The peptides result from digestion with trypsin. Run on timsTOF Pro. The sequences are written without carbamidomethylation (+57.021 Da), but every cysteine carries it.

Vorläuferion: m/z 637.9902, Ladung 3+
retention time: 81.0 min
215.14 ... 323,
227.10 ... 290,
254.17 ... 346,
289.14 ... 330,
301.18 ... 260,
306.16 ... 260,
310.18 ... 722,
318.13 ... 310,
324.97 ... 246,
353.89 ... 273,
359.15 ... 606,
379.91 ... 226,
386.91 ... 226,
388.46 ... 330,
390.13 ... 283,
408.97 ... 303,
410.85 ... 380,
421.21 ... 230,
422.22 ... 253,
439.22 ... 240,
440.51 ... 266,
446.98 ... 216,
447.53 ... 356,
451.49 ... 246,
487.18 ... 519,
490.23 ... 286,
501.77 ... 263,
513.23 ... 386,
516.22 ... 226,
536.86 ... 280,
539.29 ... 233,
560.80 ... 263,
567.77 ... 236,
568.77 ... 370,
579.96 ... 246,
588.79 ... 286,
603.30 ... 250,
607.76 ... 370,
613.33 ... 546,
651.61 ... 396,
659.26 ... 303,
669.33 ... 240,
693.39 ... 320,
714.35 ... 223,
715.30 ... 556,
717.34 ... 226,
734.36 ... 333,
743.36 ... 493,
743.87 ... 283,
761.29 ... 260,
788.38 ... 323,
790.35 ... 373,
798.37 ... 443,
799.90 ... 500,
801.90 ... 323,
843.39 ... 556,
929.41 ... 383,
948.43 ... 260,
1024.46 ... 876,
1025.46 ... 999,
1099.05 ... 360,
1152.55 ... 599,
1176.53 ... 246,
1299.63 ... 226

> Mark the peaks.
y2	310.18
y3	439.22
y5	669.33
y6	798.37
y8	1024.46
y9	1152.55
y10	1299.63
y11++	743.36
y12++	799.90
b5	613.33
b13++	801.90
y3-H2O	421.21
y9-H2O++	567.77
y11-H2O++	734.36
a2	215.14
internal-EEM	390.13
internal-PEEMVE	715.30
y8 M+1	1025.46

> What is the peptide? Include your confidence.
EIALWFKPEEMVEYK
Confidence: 0.99

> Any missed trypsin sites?
There are none.

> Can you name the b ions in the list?
b5 and b13.